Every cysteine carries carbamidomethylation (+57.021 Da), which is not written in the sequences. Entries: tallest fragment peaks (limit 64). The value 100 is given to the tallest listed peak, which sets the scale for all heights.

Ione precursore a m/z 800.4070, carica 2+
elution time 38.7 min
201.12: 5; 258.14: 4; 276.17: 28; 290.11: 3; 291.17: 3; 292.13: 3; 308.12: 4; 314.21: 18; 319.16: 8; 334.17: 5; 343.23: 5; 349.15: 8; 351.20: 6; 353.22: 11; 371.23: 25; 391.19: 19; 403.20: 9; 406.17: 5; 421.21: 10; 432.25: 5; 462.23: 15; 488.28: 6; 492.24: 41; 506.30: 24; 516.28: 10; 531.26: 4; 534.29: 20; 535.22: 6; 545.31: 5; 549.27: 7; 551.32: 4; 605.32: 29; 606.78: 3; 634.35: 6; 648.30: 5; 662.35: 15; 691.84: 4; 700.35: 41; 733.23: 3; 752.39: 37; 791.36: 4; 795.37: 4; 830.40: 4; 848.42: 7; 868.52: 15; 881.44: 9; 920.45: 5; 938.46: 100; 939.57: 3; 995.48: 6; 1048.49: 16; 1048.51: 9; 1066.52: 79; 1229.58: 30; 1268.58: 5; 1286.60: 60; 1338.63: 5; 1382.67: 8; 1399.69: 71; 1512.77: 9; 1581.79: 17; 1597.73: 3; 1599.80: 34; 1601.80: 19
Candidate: SLIGYQGEFLTDTR [secure]
Mods: none; Mass error: +3.4 ppm; Share of listed intensity explained: 82%; Species: Caulobacter vibrioides; Precursor neutral mass: 1598.799 Da
Ions assigned: 201.12 [b2], 276.17 [y2], 292.13 [int YQ], 314.21 [b3], 334.17 [int IGY], 343.23 [a4], 349.15 [int GYQ], 353.22 [b4-H2O], 371.23 [b4], 391.19 [y3], 406.17 [int GYQG], 462.23 [int IGYQ], 492.24 [y4], 506.30 [a5], 516.28 [b5-H2O], 534.29 [b5], 605.32 [y5], 606.78 [y10-NH3(2+)], 634.35 [a6], 662.35 [b6], 691.84 [y12-NH3(2+)], 700.35 [y12(2+)], 752.39 [y6], 830.40 [b8-H2O], 848.42 [b8], 881.44 [y7], 920.45 [y8-H2O], 938.46 [y8], 995.48 [b9], 1048.51 [y9-H2O], 1066.52 [y9], 1229.58 [y10], 1268.58 [y11-H2O], 1286.60 [y11], 1382.67 [y12-NH3], 1399.69 [y12], 1512.77 [y13], 1599.80 [parent]

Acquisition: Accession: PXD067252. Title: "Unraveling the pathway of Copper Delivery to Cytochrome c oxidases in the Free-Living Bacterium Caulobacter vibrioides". The sample material stems from Caulobacter vibrioides NA1000. Proteolytic enzyme: trypsin. These spectra were measured on timsTOF Pro.